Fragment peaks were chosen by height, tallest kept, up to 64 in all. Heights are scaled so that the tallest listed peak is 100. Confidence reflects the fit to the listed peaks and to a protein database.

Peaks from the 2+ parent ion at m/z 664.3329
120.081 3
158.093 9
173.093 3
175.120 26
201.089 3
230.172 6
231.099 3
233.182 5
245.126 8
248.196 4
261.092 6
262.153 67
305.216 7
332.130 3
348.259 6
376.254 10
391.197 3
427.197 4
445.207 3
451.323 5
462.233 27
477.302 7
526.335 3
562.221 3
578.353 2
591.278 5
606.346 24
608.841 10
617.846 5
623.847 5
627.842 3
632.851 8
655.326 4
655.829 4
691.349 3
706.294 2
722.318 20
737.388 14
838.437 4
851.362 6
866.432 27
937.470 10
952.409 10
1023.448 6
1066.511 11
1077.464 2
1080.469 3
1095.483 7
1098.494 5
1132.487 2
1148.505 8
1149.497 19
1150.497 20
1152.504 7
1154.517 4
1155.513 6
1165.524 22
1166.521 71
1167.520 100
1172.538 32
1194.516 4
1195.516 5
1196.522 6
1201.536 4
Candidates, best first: {"(+304.21)-ATEMEAESR": "99%"}
Calculated mass: 1326.6410 Da
Intensity explained: 45%
Bond coverage: 8 of 8
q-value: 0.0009
Measured neutral mass: 1326.651 Da
Stretches of unproven order: none
Peak identities: 262.153 [y2], 462.233 [y4], 866.432 [b5], 175.120 [y1], 606.346 [b3], 722.318 [y6], 737.388 [b4], 1066.511 [b7], 952.409 [y8], 376.254 [b1], 937.470 [b6], 158.093 [y1-NH3], 245.126 [y2-NH3], 305.216 [intact tag], 477.302 [b2], 261.092 [int. EM], 348.259 [a1], 851.362 [y7], 591.278 [y5], 655.829 [parent-H2O(2+) iso1], 838.437 [a5], 655.326 [parent-H2O(2+)], 445.207 [y4-NH3], 332.130 [int. MEA], 231.099 [int. TE], 391.197 [y3], 201.089 [int. EA], 173.093 [int. EA-CO], 578.353 [a3]

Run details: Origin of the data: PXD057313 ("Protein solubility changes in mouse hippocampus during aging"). Sample from Mus musculus. The sample: run type: fraction series; material: hippocampus; fraction: 12. Digested with trypsin. Which instrument and fragmentation? Orbitrap Exploris 480 and HCD.